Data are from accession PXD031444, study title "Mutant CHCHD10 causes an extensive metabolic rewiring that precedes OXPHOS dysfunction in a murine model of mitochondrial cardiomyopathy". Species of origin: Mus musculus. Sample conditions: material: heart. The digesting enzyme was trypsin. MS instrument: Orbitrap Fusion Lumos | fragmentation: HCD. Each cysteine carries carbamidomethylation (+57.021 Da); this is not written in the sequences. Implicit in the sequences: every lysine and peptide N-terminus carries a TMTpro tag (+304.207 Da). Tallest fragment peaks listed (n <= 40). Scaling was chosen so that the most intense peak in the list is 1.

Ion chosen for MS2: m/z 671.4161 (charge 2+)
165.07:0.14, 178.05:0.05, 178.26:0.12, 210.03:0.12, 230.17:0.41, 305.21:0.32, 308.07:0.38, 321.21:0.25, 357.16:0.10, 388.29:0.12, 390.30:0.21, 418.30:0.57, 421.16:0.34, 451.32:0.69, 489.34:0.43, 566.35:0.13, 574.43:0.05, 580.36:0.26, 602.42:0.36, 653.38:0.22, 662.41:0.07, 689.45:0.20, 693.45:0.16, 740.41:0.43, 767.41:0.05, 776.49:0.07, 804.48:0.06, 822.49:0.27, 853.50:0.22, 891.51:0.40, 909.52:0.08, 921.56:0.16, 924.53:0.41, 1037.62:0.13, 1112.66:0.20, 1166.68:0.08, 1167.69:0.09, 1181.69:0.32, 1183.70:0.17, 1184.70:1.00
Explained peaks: y1 +K 451.32 | y2 +D 566.35 | y3 +S 653.38 | y4 +S 740.41 | y5 +L 853.50 | y6 +A 924.53 | b1 +L 418.30 | b2 +A 489.34 | b3 +L 602.42 | b4 +S 689.45 | b5 +S 776.49 | b6 +D 891.51 | a1 390.30 | a3 574.43 | prec-H2O++ 662.41 | tag ion 305.21
Best match: LALSSDK (secure)
Intensity explained: 48%
Protein: COMM domain-containing protein 8 (Commd8, Q9CZG3)
Position in protein: 126-132
Precursor neutral mass: 1340.818 Da